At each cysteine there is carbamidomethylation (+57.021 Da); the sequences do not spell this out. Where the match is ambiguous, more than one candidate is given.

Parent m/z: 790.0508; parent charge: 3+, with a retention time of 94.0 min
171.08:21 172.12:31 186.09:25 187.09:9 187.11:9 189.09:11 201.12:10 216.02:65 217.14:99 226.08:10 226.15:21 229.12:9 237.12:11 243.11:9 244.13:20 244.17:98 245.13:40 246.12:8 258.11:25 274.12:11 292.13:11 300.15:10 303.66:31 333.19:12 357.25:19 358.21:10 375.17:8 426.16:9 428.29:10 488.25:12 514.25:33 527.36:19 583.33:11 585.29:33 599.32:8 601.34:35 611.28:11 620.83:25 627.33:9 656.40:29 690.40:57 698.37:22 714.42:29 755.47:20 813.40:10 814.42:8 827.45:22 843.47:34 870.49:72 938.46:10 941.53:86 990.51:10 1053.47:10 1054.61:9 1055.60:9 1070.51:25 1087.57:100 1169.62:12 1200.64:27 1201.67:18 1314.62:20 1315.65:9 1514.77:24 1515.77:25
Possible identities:
  TSSWTYQGQELPYHPFLWK 90%
PTMs: none; Chemical formula: C114H154N26O30; Monoisotopic mass: 2367.1324 Da; Precursor error: -0.8 ppm; Explained intensity: 23%; Cleavages seen: 8 of 18; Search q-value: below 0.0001; Source protein: Acyl-CoA thioesterase/BAAT N-terminal domain-containing protein (IGS65_004830, A0AAX1K623); Protein positions: 279-297; Taxon: Streptococcus mutans; Neutral mass: 2367.131 Da
Matched peaks: 171.08: b2-H2O, 189.09: b2, 258.11: b3-H2O, 333.19: y2, 358.21: int. PFL, 690.40: y5, 813.40: y13-NH3^2, 827.45: y6, 990.51: y7, 1087.57: y8, 1200.64: y9, 1514.77: y12, 1515.77: y12 isotope

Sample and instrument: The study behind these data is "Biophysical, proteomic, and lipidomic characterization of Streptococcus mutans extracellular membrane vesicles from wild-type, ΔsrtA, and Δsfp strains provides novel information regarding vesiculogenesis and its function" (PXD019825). Sample source (organism): Streptococcus mutans serotype C. Sample details: material: cytoplasmic membrane; medium: Terleckyj defined medium; genotype: wild type. Proteins were subjected to digestion with trypsin. Acquisition instrument: Q Exactive HF.